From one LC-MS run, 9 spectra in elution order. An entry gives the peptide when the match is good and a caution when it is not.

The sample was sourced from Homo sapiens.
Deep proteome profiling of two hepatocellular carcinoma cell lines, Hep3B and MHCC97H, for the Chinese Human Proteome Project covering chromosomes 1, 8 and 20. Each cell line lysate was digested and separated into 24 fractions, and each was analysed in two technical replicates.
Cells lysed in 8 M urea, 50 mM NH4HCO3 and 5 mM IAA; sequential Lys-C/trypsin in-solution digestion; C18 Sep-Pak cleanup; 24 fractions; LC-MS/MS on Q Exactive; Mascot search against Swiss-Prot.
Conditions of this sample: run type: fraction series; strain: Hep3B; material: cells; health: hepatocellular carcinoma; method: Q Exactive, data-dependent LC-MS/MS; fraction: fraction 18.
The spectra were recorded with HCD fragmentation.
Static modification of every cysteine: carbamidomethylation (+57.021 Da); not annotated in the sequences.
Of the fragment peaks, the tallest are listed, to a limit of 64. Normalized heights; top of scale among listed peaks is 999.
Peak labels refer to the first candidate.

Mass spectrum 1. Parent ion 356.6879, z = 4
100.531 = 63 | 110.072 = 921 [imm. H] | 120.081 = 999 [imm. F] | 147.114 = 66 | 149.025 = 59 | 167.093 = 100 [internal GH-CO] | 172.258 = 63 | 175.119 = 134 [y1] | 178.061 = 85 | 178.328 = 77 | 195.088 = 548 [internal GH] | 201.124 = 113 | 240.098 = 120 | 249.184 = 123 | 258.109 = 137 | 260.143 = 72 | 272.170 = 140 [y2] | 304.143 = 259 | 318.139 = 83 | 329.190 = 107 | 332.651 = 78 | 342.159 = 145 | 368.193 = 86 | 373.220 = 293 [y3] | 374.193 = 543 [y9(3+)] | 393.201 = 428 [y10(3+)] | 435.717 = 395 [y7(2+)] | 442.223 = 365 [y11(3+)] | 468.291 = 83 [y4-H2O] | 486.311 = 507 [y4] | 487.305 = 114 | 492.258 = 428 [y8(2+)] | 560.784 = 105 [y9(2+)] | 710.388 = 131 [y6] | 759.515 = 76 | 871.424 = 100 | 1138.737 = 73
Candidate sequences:
  VFGHICSHLTPR [0.99]

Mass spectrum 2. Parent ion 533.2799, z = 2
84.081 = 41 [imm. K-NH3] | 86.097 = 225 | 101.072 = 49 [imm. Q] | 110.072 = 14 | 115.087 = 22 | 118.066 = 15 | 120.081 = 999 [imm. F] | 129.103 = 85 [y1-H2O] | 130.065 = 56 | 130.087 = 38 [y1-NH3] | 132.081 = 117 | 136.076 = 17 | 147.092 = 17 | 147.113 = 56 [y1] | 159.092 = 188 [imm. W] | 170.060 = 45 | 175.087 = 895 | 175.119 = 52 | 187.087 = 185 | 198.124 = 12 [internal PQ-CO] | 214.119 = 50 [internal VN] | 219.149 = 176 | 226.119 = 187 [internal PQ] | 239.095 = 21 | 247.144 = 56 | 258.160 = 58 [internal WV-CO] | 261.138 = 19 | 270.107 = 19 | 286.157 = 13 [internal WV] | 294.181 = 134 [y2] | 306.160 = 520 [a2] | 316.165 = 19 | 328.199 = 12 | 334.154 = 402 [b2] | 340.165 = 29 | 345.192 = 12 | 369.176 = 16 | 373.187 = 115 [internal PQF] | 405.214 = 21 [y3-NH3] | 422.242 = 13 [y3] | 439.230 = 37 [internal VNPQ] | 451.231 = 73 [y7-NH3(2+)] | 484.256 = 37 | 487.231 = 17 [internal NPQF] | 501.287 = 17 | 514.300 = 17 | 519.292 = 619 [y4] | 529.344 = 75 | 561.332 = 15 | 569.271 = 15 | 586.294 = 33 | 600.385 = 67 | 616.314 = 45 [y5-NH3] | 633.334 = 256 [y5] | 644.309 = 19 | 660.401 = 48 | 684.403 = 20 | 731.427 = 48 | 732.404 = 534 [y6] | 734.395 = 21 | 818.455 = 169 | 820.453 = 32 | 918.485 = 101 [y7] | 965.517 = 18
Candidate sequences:
  FWVNPQFK [0.99]

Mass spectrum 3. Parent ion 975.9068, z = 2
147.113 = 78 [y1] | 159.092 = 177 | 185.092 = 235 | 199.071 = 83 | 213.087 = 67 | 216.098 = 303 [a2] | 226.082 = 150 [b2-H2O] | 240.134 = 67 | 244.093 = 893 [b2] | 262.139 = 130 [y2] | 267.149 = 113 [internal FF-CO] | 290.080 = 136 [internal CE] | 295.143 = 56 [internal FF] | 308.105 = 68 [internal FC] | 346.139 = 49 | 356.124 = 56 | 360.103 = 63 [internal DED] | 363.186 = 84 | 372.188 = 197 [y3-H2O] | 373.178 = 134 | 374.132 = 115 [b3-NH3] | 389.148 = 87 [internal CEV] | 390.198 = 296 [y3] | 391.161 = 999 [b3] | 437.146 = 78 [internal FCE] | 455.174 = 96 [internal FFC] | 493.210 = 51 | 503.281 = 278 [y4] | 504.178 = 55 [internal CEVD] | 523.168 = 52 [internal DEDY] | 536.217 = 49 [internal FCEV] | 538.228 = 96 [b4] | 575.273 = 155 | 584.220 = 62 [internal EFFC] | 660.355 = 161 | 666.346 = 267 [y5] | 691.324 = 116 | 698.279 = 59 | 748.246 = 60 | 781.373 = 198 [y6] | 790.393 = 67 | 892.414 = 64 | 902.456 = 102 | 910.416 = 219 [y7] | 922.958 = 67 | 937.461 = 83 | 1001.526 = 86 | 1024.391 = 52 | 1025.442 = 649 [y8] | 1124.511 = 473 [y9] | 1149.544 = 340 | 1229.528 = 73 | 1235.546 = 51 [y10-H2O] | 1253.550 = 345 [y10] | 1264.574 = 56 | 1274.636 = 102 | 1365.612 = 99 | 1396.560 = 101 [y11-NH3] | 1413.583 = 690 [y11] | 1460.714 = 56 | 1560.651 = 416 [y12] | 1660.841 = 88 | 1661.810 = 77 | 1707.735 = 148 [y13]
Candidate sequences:
  NEFFCEVDEDYIQDK [0.99]

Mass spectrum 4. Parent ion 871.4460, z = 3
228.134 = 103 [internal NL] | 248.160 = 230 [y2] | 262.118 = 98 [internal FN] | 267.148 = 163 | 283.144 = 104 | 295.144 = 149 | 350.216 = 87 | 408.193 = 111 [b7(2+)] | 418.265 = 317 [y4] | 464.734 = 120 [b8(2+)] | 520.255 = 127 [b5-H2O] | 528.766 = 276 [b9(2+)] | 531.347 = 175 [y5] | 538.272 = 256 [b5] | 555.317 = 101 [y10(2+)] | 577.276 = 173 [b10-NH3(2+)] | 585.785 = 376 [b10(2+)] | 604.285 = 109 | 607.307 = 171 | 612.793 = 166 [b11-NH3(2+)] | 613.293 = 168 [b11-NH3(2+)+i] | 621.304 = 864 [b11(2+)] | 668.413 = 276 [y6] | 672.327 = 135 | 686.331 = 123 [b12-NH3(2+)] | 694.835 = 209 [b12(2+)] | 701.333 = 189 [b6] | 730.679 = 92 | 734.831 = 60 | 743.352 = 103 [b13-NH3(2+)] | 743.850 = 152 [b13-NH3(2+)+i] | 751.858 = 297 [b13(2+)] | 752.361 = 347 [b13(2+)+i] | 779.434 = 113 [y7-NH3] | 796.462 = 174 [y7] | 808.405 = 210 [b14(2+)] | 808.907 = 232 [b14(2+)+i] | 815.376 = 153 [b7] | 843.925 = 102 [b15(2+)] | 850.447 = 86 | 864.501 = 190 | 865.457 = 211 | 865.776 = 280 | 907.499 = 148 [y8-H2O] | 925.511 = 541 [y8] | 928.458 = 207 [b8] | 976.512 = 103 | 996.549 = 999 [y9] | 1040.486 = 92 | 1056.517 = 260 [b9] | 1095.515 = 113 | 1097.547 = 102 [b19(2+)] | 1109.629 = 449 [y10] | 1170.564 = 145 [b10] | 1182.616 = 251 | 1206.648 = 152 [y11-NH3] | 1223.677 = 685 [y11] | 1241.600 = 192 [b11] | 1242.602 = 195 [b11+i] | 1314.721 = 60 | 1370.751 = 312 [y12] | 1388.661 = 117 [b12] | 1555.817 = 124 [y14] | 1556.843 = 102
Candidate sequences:
  KSNAHYNLQNAFNLAEQHLGLTK at M+1 [0.90]

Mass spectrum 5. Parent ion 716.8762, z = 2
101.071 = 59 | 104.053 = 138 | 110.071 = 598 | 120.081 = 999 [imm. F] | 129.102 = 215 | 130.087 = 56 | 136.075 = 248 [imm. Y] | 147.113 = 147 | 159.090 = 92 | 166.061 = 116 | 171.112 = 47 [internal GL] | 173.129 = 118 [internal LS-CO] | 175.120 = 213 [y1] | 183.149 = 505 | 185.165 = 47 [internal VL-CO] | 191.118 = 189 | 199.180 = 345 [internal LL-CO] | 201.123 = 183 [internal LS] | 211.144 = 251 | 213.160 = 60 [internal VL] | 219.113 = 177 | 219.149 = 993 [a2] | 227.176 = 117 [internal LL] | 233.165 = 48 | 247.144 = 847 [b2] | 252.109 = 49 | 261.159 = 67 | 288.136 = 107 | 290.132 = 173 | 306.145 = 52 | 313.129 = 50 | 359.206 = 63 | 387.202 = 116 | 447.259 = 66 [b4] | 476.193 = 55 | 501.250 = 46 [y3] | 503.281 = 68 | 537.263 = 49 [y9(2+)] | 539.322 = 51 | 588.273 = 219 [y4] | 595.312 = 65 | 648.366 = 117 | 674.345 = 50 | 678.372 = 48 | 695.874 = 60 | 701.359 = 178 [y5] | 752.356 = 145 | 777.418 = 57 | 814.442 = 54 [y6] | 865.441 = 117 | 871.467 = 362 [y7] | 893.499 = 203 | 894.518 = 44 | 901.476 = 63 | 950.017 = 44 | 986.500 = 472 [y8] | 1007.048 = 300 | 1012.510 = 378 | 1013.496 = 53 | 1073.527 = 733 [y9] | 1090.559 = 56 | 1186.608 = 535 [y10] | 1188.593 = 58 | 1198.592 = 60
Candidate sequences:
  FVLSN(+0.98)GLLSYYR [0.99]

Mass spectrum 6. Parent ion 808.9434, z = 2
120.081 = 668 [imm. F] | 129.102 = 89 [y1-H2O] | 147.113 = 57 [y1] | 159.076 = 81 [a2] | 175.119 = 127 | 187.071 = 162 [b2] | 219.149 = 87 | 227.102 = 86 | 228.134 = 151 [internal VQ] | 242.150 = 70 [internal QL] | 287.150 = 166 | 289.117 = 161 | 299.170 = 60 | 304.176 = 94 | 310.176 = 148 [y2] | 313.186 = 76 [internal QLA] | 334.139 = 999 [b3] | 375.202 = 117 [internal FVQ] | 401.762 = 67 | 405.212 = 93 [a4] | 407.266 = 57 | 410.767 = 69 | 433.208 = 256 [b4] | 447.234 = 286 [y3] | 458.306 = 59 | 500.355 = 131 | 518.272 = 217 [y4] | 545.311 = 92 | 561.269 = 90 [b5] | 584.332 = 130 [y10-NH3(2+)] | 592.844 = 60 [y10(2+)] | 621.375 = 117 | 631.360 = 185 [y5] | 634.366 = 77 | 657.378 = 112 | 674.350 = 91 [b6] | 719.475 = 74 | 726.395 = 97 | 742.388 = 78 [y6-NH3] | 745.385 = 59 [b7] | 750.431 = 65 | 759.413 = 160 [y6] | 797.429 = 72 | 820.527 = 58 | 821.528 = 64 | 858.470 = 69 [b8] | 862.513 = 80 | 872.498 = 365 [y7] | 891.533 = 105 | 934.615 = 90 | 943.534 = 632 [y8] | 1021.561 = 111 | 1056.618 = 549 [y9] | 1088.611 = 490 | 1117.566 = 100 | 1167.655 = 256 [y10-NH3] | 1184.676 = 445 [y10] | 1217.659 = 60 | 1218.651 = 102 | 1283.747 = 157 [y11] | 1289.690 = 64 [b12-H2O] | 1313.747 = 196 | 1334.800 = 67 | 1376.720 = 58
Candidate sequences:
  DAFVQLALQLAHYK [0.99]

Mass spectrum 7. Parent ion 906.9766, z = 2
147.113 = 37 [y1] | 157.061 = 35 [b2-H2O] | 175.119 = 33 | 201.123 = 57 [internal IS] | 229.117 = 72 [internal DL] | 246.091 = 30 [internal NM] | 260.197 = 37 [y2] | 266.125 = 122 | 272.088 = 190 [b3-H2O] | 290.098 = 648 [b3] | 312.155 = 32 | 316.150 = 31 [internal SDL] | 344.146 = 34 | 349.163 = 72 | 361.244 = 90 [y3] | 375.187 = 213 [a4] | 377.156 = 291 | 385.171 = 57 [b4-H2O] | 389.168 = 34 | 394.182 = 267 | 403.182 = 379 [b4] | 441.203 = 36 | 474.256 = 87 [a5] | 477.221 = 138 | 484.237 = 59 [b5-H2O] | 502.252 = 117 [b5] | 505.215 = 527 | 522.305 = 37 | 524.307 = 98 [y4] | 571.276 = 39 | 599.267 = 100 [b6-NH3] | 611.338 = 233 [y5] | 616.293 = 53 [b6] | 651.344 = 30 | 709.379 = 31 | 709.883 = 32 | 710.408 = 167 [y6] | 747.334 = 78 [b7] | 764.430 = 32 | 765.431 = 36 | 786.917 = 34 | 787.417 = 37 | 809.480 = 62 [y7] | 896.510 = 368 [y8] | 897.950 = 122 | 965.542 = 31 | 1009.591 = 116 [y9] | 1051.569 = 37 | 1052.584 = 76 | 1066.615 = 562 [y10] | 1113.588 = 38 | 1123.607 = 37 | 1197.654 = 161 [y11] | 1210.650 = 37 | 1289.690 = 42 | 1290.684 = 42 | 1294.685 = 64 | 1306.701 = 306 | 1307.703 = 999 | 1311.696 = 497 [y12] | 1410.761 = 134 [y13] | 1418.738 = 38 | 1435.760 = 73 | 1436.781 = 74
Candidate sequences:
  SSDLVNMGISVVSYTLK [0.99]

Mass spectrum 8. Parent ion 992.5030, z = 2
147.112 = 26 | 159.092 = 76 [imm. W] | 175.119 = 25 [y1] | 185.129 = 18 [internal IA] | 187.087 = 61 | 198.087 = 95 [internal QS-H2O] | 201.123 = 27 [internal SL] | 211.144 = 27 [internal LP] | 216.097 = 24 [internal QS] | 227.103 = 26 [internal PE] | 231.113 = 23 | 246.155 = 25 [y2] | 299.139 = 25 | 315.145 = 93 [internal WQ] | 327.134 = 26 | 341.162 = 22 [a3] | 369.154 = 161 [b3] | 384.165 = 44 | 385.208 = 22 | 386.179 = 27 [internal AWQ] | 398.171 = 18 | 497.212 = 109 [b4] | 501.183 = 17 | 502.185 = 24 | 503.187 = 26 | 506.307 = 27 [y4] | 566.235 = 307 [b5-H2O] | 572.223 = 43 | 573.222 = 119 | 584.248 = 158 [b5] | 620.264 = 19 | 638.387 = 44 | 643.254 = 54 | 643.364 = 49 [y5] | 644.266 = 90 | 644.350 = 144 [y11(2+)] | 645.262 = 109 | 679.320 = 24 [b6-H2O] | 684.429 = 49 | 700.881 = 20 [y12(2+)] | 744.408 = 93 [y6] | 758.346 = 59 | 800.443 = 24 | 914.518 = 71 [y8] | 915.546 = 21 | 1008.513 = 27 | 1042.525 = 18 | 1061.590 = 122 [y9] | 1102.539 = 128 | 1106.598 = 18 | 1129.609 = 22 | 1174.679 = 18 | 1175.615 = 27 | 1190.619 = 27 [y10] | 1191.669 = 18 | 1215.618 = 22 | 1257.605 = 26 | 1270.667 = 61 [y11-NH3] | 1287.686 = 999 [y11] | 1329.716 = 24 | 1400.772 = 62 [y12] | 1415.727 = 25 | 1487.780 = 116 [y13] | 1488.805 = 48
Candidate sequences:
  (-17.03)-QAWQSLPEFGITHFIAR [0.99]

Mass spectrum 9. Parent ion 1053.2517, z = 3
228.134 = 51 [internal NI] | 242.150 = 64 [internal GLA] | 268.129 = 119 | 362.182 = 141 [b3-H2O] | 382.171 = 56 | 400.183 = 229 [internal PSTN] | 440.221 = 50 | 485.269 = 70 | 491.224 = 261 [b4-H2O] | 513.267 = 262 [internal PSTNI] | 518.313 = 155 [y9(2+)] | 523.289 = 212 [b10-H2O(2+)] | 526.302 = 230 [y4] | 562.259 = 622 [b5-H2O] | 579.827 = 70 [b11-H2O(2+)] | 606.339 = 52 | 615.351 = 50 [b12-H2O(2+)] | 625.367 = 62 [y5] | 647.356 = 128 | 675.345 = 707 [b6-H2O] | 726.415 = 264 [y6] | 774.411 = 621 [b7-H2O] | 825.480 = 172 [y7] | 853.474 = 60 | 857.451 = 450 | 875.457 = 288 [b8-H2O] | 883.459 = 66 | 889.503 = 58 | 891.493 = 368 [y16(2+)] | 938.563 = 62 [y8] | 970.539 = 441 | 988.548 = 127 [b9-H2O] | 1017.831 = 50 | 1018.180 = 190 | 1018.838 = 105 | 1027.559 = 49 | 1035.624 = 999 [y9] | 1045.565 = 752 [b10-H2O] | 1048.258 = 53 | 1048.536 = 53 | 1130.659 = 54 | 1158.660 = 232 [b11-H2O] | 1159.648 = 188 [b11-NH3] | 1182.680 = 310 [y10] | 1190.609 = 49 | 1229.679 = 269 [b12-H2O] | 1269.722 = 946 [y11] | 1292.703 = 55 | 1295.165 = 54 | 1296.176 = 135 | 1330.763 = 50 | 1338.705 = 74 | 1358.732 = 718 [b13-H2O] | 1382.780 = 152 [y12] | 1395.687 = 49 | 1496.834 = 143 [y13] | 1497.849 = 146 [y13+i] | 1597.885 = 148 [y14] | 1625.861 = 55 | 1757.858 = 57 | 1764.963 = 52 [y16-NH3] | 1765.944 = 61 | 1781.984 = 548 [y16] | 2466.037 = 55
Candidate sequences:
  Q(+0.98)LHEAIVTLGLAEPSTNISFPLVTVHLEK [0.45]
  QLHEAIVTLGLAEPSTNISFPLVTVHLEK at M+1 [0.40]
The extra dalton could be deamidation or an isotope peak.